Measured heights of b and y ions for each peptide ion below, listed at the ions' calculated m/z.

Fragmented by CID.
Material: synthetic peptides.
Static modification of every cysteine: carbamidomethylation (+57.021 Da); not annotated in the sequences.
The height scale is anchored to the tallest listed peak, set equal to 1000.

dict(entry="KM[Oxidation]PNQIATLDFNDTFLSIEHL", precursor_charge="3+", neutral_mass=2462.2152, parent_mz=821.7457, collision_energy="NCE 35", data={269.161: (90, "y2"), 276.138: (30, "b2"), 299.663: (10, "y5^2"), 356.205: (20, "y6^2"), 373.190: (30, "b3"), 398.203: (160, "y3"), 400.210: (30, "b7^2"), 429.740: (20, "y7^2"), 450.734: (80, "b8^2"), 480.263: (20, "y8^2"), 487.233: (40, "b4"), 507.276: (80, "b9^2"), 511.287: (400, "y4"), 564.790: (210, "b10^2"), 594.798: (30, "y10^2"), 598.320: (1000, "y5"), 615.292: (90, "b5"), 638.324: (240, "b11^2"), 668.333: (90, "y11^2"), 695.345: (230, "b12^2"), 711.404: (600, "y6"), 725.846: (50, "y12^2"), 728.376: (190, "b6"), 752.859: (330, "b13^2"), 782.388: (120, "y13^2"), 799.413: (250, "b7"), 803.383: (560, "b14^2"), 858.472: (330, "y7"), 868.430: (410, "y15^2"), 876.917: (310, "b15^2"), 900.461: (100, "b8"), 924.973: (470, "y16^2"), 933.459: (790, "b16^2"), 959.520: (330, "y8"), 976.975: (510, "b17^2"), 989.002: (40, "y17^2"), 1013.545: (140, "b9"), 1033.517: (190, "b18^2"), 1046.023: (30, "y18^2"), 1074.547: (320, "y9"), 1094.550: (90, "y19^2"), 1098.038: (80, "b19^2"), 1128.572: (150, "b10"), 1166.568: (80, "b20^2"), 1168.067: (90, "y20^2"), 1188.589: (280, "y10"), 1275.640: (20, "b11"), 1335.658: (110, "y11"), 1450.685: (140, "y12"), 1563.769: (20, "y13"), 1735.854: (10, "y15")})

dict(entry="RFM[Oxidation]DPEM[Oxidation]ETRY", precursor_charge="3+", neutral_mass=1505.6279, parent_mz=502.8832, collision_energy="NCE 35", data={182.081: (250, "y1"), 226.110: (20, "b3^2"), 283.623: (170, "b4^2"), 284.640: (20, "y4^2"), 304.177: (40, "b2"), 332.150: (190, "b5^2"), 338.182: (80, "y2"), 358.158: (1000, "y5^2"), 396.671: (430, "b6^2"), 422.679: (20, "y6^2"), 439.230: (390, "y3"), 451.212: (210, "b3"), 470.189: (820, "b7^2"), 471.205: (400, "y7^2"), 528.719: (90, "y8^2"), 534.710: (250, "b8^2"), 566.239: (870, "b4"), 568.273: (750, "y4"), 585.234: (130, "b9^2"), 663.292: (680, "b5"), 715.308: (630, "y5"), 792.334: (460, "b6"), 844.351: (20, "y6"), 939.370: (20, "b7")})

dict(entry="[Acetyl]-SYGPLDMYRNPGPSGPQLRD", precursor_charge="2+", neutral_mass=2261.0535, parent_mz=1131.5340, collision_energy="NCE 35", data={403.230: (20, "y3"), 628.341: (20, "y5"), 647.337: (20, "y12^2"), 668.803: (10, "b11^2"), 685.363: (50, "y6"), 728.868: (30, "y13^2"), 772.395: (10, "y7"), 794.388: (1000, "y14^2"), 806.339: (20, "b7"), 851.902: (40, "y15^2"), 869.448: (70, "y8"), 908.444: (80, "y16^2"), 926.469: (50, "y9"), 956.970: (40, "y17^2"), 985.481: (50, "y18^2"), 1023.522: (380, "y10"), 1065.015: (240, "b19^2"), 1067.013: (40, "y19^2"), 1137.565: (40, "y11"), 1239.546: (180, "b10"), 1336.599: (10, "b11"), 1393.620: (50, "b12"), 1577.705: (20, "b14"), 1634.727: (30, "b15")})

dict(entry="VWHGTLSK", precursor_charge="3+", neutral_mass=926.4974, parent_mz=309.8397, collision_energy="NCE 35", data={147.113: (20, "y1"), 212.111: (20, "b3^2"), 234.145: (20, "y2"), 291.145: (20, "b5^2"), 321.682: (50, "y6^2"), 347.229: (40, "y3"), 391.203: (20, "b7^2"), 414.722: (1000, "y7^2"), 423.214: (10, "b3"), 505.298: (40, "y5")})

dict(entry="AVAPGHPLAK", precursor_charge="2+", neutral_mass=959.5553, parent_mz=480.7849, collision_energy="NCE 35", data={171.113: (110, "b2"), 218.150: (10, "y2"), 242.150: (120, "b3"), 283.176: (10, "y5^2"), 311.687: (10, "y6^2"), 360.214: (660, "y7^2"), 396.224: (1000, "b5"), 428.287: (60, "y4"), 445.266: (30, "y9^2"), 533.283: (40, "b6"), 565.346: (20, "y5"), 622.367: (40, "y6"), 719.420: (480, "y7"), 743.420: (10, "b8"), 790.457: (140, "y8"), 814.457: (20, "b9")})

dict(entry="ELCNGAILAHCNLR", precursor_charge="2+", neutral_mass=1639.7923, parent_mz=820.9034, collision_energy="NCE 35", data={243.134: (12, "b2"), 288.203: (48, "y2"), 402.246: (48, "y3"), 403.165: (36, "b3"), 442.232: (24, "y7^2"), 498.774: (24, "y8^2"), 534.293: (12, "y9^2"), 540.269: (24, "b10^2"), 562.277: (337, "y4"), 619.825: (120, "y11^2"), 620.284: (12, "b11^2"), 645.266: (84, "b6"), 677.306: (12, "b12^2"), 699.336: (1000, "y5"), 733.848: (12, "b13^2"), 756.382: (639, "y13^2"), 758.350: (193, "b7"), 770.373: (783, "y6"), 871.434: (72, "b8"), 883.457: (940, "y7"), 942.471: (72, "b9"), 996.541: (482, "y8"), 1067.578: (96, "y9"), 1079.530: (145, "b10"), 1124.599: (169, "y10"), 1238.642: (108, "y11"), 1239.561: (108, "b11"), 1353.604: (24, "b12"), 1398.673: (24, "y12"), 1466.688: (48, "b13")})

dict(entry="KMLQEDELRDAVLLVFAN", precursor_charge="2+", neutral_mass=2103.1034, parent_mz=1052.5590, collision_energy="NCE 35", data={351.166: (10, "y3"), 450.235: (20, "y4"), 563.319: (30, "y5"), 676.403: (20, "y6"), 714.861: (30, "b12^2"), 745.355: (50, "b6"), 771.403: (180, "b13^2"), 827.945: (560, "b14^2"), 846.508: (10, "y8"), 874.398: (20, "b7"), 877.479: (1000, "b15^2"), 951.014: (470, "b16^2"), 986.532: (670, "b17^2"), 987.482: (190, "b8"), 988.512: (60, "y17^2"), 1117.636: (20, "y10"), 1143.583: (20, "b9"), 1230.720: (20, "y11"), 1258.610: (50, "b10"), 1329.647: (30, "b11"), 1359.763: (20, "y12"), 1428.715: (120, "b12"), 1474.790: (10, "y13"), 1541.799: (90, "b13"), 1654.883: (70, "b14"), 1753.952: (30, "b15")})

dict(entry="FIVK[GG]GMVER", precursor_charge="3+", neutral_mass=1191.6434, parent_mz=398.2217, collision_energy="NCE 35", data={175.119: (60, "y1"), 202.119: (50, "y3^2"), 261.160: (570, "b2"), 267.639: (40, "y4^2"), 296.150: (20, "y5^2"), 301.687: (180, "b4^2"), 304.162: (210, "y2"), 330.197: (30, "b5^2"), 360.228: (400, "b3"), 403.230: (500, "y3"), 417.219: (650, "y6^2"), 445.252: (60, "b7^2"), 466.753: (1000, "y7^2"), 523.295: (220, "y8^2"), 534.270: (90, "y4"), 591.292: (310, "y5"), 602.366: (40, "b4"), 659.388: (30, "b5"), 790.428: (30, "b6")})

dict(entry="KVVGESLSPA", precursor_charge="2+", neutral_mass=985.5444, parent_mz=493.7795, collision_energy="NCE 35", data={187.108: (430, "y2"), 228.171: (20, "b2"), 274.140: (140, "y3"), 327.239: (70, "b3"), 387.224: (10, "y4"), 400.729: (20, "b8^2"), 449.256: (90, "b9^2"), 474.256: (170, "y5"), 513.303: (250, "b5"), 600.335: (90, "b6"), 603.298: (30, "y6"), 660.320: (80, "y7"), 713.419: (200, "b7"), 759.388: (50, "y8"), 800.451: (1000, "b8")})

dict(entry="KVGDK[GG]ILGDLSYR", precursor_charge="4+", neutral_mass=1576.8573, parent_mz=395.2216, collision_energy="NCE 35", data={169.595: (40, "y2^2"), 175.119: (60, "y1"), 213.111: (250, "y3^2"), 228.171: (70, "b2"), 269.653: (130, "y4^2"), 285.192: (30, "b3"), 290.180: (90, "b7^3"), 309.187: (30, "b8^3"), 321.682: (120, "b5^2"), 327.166: (70, "y5^2"), 338.182: (880, "y2"), 347.529: (130, "b9^3"), 355.677: (170, "y6^2"), 378.224: (560, "b6^2"), 385.224: (210, "b10^3"), 400.219: (100, "b4"), 412.219: (290, "y7^2"), 414.235: (250, "b11^3"), 425.214: (920, "y3"), 434.766: (310, "b7^2"), 450.905: (30, "y11^3"), 463.277: (40, "b8^2"), 468.589: (10, "b12^3"), 468.761: (80, "y8^2"), 483.928: (40, "y12^3"), 520.790: (1000, "b9^2"), 538.298: (60, "y4"), 577.332: (390, "b10^2"), 620.848: (50, "b11^2"), 642.357: (30, "b5"), 653.325: (10, "y5"), 710.347: (40, "y6"), 755.441: (20, "b6")})

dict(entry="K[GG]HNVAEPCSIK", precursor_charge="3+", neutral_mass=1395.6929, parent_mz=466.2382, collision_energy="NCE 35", data={147.113: (10, "y1"), 247.627: (10, "b3^2"), 260.197: (20, "y2"), 297.161: (240, "b4^2"), 302.660: (500, "y5^2"), 332.680: (420, "b5^2"), 347.229: (50, "y3"), 367.181: (20, "y6^2"), 380.204: (80, "b2"), 397.201: (1000, "b6^2"), 402.700: (40, "y7^2"), 445.728: (50, "b7^2"), 452.234: (40, "y8^2"), 494.247: (90, "b3"), 507.260: (40, "y4"), 509.255: (20, "y9^2"), 525.743: (20, "b8^2"), 569.259: (50, "b9^2"), 577.785: (50, "y10^2"), 593.315: (150, "b4"), 604.312: (880, "y5"), 625.801: (40, "b10^2"), 664.353: (70, "b5"), 733.355: (260, "y6"), 793.395: (120, "b6"), 804.392: (160, "y7")})

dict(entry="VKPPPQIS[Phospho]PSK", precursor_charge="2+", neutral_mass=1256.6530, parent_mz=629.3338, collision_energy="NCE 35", data={228.171: (40, "b2"), 331.198: (10, "y3"), 418.699: (10, "y7^2"), 467.226: (140, "y8^2"), 498.196: (30, "y4"), 515.752: (420, "y9^2"), 556.281: (20, "b10^2"), 579.800: (1000, "y10^2"), 611.280: (150, "y5"), 760.472: (30, "b7"), 836.391: (10, "y7"), 933.444: (30, "y8"), 1030.497: (240, "y9")})

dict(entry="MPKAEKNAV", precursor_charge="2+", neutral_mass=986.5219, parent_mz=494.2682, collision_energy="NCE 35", data={189.123: (23, "y2"), 229.101: (34, "b2"), 303.166: (23, "y3"), 316.174: (11, "y6^2"), 343.189: (11, "b6^2"), 357.195: (103, "b3"), 380.222: (1000, "y7^2"), 400.210: (80, "b7^2"), 428.233: (34, "b4"), 428.748: (540, "y8^2"), 431.261: (69, "y4"), 435.729: (563, "b8^2"), 557.275: (80, "b5"), 560.304: (57, "y5"), 631.341: (184, "y6"), 685.370: (80, "b6"), 759.436: (184, "y7"), 799.413: (23, "b7"), 856.489: (161, "y8"), 870.450: (23, "b8")})